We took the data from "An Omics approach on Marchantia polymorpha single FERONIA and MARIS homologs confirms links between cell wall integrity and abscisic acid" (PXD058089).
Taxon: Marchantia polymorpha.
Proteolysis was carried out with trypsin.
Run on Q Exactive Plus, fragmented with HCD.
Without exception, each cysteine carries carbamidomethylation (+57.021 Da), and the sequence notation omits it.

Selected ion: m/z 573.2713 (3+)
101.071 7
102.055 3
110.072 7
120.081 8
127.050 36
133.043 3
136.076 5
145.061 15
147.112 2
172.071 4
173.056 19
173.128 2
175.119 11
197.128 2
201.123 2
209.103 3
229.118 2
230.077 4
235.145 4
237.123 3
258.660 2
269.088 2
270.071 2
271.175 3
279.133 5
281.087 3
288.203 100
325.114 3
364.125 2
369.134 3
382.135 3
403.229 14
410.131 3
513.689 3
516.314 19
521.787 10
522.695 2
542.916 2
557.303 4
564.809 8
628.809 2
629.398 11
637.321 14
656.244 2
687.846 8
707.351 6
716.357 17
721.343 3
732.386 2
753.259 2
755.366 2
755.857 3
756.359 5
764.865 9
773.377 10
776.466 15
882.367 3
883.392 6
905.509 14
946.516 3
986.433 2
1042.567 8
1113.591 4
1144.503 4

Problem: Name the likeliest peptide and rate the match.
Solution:
1. GDNGTCAHEFIIDLR (prob. 0.99)

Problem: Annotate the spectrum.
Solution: 102.055 is E immonium | 110.072 is H immonium | 120.081 is F immonium | 133.043 is C(cam) immonium | 145.061 is a2 | 172.071 is internal NG | 173.056 is b2 | 175.119 is y1 | 201.123 is internal ID-CO | 209.103 is internal AH | 229.118 is internal ID | 230.077 is internal DN | 258.660 is y4++ | 269.088 is b3-H2O | 270.071 is b3-NH3 | 271.175 is y2-NH3 | 288.203 is y2 | 369.134 is internal CAH | 403.229 is y3 | 516.314 is y4 | 521.787 is y8++ | 557.303 is y9++ | 628.809 is y10-NH3++ | 629.398 is y5 | 637.321 is y10++ | 687.846 is y11++ | 707.351 is y12-H2O++ | 716.357 is y12++ | 764.865 is y13-NH3++ | 773.377 is y13++ | 776.466 is y6 | 905.509 is y7 | 1042.567 is y8

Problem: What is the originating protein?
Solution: Glycine cleavage system P protein (AXG93_1062s1130, A0A176W5Y8), residues 883 to 897.

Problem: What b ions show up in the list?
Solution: b2.

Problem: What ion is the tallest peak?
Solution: The peak at m/z 288.203 is y2: the last 2 residues (LR), charge 1+.